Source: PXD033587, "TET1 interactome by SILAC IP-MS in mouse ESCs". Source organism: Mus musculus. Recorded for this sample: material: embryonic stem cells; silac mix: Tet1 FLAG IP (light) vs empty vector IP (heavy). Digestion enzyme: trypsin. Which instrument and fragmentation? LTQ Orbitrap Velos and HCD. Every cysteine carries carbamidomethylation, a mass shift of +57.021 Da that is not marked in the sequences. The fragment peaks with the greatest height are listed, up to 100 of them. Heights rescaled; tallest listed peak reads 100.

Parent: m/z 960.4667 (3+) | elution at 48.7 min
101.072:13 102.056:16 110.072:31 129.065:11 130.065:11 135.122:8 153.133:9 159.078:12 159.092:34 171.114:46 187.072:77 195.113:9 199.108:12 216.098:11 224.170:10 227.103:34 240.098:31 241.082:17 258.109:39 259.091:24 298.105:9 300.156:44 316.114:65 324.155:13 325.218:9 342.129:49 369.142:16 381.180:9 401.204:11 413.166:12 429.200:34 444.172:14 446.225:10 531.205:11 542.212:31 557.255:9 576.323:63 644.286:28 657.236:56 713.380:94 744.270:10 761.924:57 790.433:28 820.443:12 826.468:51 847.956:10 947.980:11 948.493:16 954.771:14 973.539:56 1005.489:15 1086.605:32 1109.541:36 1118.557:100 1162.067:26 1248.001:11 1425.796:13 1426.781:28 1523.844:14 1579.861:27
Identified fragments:
y1 +K[Label:13C(6)]: 153.13
y2 +A: 224.17
y3 +T: 325.22
y6 +GGH: 576.32
y7 +H: 713.38
y8 +I: 826.47
y9 +F: 973.54
y10 +L: 1086.61
y13 +PEL: 1425.80
y14(2+) +P: 761.92
y15 +G: 1579.86
y15(2+): 790.43
y16(2+) +D: 847.96
y18(2+) +AE: 947.98
y19(2+) +D: 1005.49
y21(2+) +PE: 1118.56
y22(2+) +S: 1162.07
b2 +IG: 171.11
b3 +E: 300.16
b4 +E: 429.20
b5 +Q: 557.26
b6 +S: 644.29
y1-18: 135.12
y21-18(2+): 1109.54
a4: 401.20
precursor-17(3+): 954.77
int. GE-28: 159.08
int. GE: 187.07
int. PP: 195.11
int. PE-28: 199.11
int. QS: 216.10
int. PE: 227.10
int. EQ-18: 240.10
int. EE-18: 241.08
int. EQ: 258.11
int. EE: 259.09
int. GEE-18: 298.11
int. GEE: 316.11
int. PPE: 324.16
int. PED: 342.13
int. PEDA: 413.17
int. GEEQ: 444.17
int. PEDAE: 542.21
int. PEDAED: 657.24
imm(Q): 101.07
imm(E): 102.06
imm(H): 110.07
Proposed sequence: IGEEQSPEDAEDGPPELLFIHGGHTAK[Label:13C(6)] (secure, 99%)
Mods: a heavy SILAC label on K27
Formula: C119[13C]6H189N33O45
Monoisotopic mass: 2878.3717 Da
Share of listed intensity explained: 88%
Bonds covered: 19 of 26
Protein: Histone-binding protein RBBP4 (Rbbp4, Q60972)
Position in protein: 350-376
Protein's organism: Mus musculus
Observed mass: 2878.378 Da
Order not fixed by the main ion series: I1-G2, P7-E8, A10-E11, P15-L17, G22-H24